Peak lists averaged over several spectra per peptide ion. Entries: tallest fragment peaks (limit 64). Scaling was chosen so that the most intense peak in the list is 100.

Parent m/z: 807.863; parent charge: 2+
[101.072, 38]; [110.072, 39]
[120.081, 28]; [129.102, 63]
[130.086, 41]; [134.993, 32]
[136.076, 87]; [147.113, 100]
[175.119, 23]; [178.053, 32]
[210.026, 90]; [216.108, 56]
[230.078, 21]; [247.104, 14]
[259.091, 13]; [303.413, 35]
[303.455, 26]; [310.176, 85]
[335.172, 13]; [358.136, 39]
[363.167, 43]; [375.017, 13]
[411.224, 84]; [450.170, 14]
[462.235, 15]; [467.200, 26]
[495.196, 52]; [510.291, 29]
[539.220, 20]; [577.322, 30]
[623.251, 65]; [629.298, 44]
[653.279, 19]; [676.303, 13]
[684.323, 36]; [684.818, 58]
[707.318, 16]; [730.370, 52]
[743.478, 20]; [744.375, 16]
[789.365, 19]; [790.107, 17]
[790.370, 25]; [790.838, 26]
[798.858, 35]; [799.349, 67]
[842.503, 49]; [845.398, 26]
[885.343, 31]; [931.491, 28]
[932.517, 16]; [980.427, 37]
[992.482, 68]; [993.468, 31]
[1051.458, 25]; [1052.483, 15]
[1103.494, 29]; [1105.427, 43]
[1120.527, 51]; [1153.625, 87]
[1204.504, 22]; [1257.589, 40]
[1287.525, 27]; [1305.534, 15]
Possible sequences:
1. NDQHQFDGYVTYK | 99%
PTMs: none
Marked peaks: y1 = 147.113 | imm Y = 136.076 | y2 = 310.176 | y3 = 411.224 | y8 = 992.482 | precursor-NH3^2 = 799.349 | b5 = 623.251 | y1-H2O = 129.102 | y11-NH3^2 = 684.818 | y6 = 730.370 | b4 = 495.196 | y9 = 1120.527 | y10^2 = 629.298 | b9 = 1105.427 | y1-NH3 = 130.086 | y10 = 1257.589 | imm H = 110.072 | b3 = 358.136 | imm Q = 101.072 | y11-H2O^2 = 684.323 | precursor-H2O^2 = 798.858 | b7 = 885.343 | y4 = 510.291 | y9-NH3 = 1103.494 | imm F = 120.081 | b11-H2O = 1287.525 | a4 = 467.200 | y7 = 845.398 | b10 = 1204.504 | b2 = 230.078 | b11^2 = 653.279 | b11 = 1305.534

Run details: Sample species: Escherichia coli. Fragmentation mode: HCD.